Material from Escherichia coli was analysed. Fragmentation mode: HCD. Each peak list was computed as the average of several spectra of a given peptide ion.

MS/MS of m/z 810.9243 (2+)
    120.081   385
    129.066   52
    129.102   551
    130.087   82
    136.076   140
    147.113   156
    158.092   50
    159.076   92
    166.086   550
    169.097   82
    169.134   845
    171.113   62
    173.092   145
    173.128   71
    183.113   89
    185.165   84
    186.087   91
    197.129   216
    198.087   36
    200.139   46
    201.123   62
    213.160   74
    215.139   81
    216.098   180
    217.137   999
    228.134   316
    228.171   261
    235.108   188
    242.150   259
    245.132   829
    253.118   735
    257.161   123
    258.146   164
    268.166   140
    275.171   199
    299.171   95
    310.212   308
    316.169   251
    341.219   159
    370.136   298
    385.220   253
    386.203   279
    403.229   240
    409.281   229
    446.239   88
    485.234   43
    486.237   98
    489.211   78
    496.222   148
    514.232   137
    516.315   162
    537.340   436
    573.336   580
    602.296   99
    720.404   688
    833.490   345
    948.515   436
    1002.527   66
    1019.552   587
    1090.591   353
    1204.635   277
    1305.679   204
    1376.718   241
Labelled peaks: [(147.113, "y1 +K"), (275.171, "y2 +Q"), (403.229, "y3 +Q"), (516.315, "y4 +L"), (573.336, "y5 +G"), (720.404, "y6 +F"), (833.490, "y7 +I"), (948.515, "y8 +D"), (1019.552, "y9 +A"), (1090.591, "y10 +A"), (1204.635, "y11 +N"), (1305.679, "y12 +T"), (1376.718, "y13 +A"), (245.132, "b2 +LM"), (316.169, "b3 +A"), (602.296, "b6 +TNA"), (129.102, "y1-H2O"), (130.087, "y1-NH3"), (257.161, "y2-H2O"), (258.146, "y2-NH3"), (385.220, "y3-H2O"), (386.203, "y3-NH3"), (1002.527, "y9-NH3"), (514.232, "b5-NH3"), (217.137, "a2"), (158.092, "internal-NA-CO"), (171.113, "internal-GL"), (173.092, "internal-AT"), (186.087, "internal-NA"), (198.087, "internal-TN-H2O"), (216.098, "internal-TN"), (242.150, "internal-LQ"), (299.171, "internal-GLQ"), (446.239, "internal-FGLQ"), (120.081, "imm. F")]
Potential peptides:
1. LMATNAADIFGLQQK, probability 99%
PTMs: none
Molecular formula: C71H117N19O22S
Calculated monoisotopic mass: 1619.8341 Da
Matched intensity: 62%
Bonds covered: 13 of 14
Protein's organism: Escherichia coli
Order taken from the database: L1-M2